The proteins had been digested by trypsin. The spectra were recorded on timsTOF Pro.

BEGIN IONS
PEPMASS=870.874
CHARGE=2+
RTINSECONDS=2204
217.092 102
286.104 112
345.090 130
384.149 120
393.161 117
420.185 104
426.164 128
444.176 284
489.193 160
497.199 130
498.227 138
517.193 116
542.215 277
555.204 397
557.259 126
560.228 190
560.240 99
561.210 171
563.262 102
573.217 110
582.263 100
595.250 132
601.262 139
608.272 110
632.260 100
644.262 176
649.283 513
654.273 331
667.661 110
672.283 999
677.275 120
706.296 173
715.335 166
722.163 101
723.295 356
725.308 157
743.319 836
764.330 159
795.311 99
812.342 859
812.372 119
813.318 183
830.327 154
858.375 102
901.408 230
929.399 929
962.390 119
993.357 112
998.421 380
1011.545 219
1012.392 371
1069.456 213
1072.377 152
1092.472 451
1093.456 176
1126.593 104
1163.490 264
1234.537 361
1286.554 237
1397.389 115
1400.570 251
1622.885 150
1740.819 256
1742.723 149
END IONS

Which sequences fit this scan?
  EVDGDGVAWYAANSSEA | 99%

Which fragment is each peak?
393.161 = y4, 420.185 = YAAN internal, 489.193 = y5-H2O, 555.204 = b6-H2O, 560.228 = y6-H2O, 561.210 = y6-NH3, 573.217 = b6, 649.283 = y7, 654.273 = b7-H2O, 672.283 = b7, 725.308 = b8-H2O, 743.319 = b8, 795.311 = y8-NH3, 812.342 = y8, 901.408 = a9, 929.399 = b9, 998.421 = y9, 1069.456 = y10, 1092.472 = b10, 1163.490 = b11, 1234.537 = b12

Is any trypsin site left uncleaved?
No.

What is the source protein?
Zinc metallohydrolase, glyoxalase II family (CCNA_00399, A0A0H3C3I8), residues 349 to 365.